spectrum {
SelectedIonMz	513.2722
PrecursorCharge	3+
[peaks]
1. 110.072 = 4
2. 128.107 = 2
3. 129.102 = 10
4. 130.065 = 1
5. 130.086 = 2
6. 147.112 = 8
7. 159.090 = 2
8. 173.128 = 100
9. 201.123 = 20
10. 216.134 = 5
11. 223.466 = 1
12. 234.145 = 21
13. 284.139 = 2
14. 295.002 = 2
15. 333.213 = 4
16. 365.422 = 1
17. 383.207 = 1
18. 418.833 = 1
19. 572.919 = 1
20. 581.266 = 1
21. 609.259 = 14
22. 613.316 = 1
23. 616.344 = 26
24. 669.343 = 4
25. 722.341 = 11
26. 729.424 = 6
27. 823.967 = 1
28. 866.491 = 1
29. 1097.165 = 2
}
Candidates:
* SLIDNEHLPWVSK (prob. 0.99)
Mods: none
Chemical formula: C70H108N18O21
Monoisotopic mass: 1536.7936 Da
Precursor mass error: +0.7 ppm
Share of listed intensity explained: 84%
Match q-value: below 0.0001
From protein: Phosphoglycerate kinase (pgk, A0A060HG26)
Location: 243-255
Protein's organism: Nitrososphaera viennensis
Neutral mass: 1536.795 Da
Fragment assignments:
| m/z | ion |
|---|---|
| 147.112 | y1+ |
| 234.145 | y2+ |
| 333.213 | y3+ |
| 616.344 | y5+ |
| 729.424 | y6+ |
| 866.491 | y7+ |
| 669.343 | y11++ |
| 201.123 | b2+ |
| 129.102 | y1-H2O+ |
| 130.086 | y1-NH3+ |
| 216.134 | y2-H2O+ |
| 173.128 | a2+ |
| 284.139 | PW internal |
| 383.207 | PWV internal |
| 110.072 | Imm-H |
| 159.090 | Imm-W |

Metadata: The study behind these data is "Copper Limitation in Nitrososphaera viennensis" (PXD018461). Sample species: Nitrososphaera viennensis EN76. The protein sample was treated with trypsin for digestion. The instrument was Q Exactive Plus. Peaks come from MaxQuant's processed lists, in which most multiply charged fragments are given as 1+.